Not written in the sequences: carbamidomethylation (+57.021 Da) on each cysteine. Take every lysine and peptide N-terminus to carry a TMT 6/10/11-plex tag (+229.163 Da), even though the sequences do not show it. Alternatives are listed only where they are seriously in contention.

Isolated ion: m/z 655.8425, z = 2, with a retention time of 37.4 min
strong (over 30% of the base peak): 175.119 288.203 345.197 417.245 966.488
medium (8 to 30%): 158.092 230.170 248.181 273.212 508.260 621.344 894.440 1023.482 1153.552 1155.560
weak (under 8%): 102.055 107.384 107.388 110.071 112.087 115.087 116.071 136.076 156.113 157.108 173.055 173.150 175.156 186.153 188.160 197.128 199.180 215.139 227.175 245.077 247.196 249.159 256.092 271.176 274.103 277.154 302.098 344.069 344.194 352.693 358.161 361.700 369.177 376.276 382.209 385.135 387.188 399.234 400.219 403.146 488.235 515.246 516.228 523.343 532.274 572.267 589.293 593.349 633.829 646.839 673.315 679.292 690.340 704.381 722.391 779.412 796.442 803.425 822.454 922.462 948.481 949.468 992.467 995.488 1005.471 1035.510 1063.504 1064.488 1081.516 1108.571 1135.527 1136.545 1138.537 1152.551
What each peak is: b1 at 345.197, y8 at 966.488, y2 at 288.203, y1 at 175.119, y3 at 417.245, tag ion at 230.170, b6 at 894.440, b7 at 1023.482, b2 at 508.260, y1-NH3 at 158.092, b3 at 621.344, y2-NH3 at 271.176, a7 at 995.488, y6 at 690.340, internal TGD at 274.103, imm E at 102.055, y7 at 803.425, b4 at 722.391, imm R-NH3 at 112.087, a3 at 593.349, y5 at 589.293, internal DE at 245.077, b5 at 779.412, internal TGDE at 403.146, y8-H2O at 948.481, internal YI-CO at 249.159, internal GDE at 302.098, precursor-H2O++ at 646.839, y8-NH3 at 949.468, internal IT at 215.139, imm Y at 136.076, y3-H2O at 399.234, y4-NH3 at 515.246, y6-NH3 at 673.315, y3-NH3 at 400.219, internal YI at 277.154, internal GD at 173.055, internal IT-H2O at 197.128, b4-H2O at 704.381, y1-H2O at 157.108, y5-NH3 at 572.267, y4 at 532.274, internal ITGD at 387.188, internal TGD-H2O at 256.092, internal DEL at 358.161, b7-H2O at 1005.471
Call: N[+0.9840]YITGDELR
Est. probability: 0.99
Calculated mass: 1309.6717 Da
Stretches of unproven order: none

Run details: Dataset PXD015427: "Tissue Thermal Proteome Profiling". Taxonomy: Rattus norvegicus. The proteins were cleaved with trypsin. Fragmentation: HCD; instrument: Q Exactive.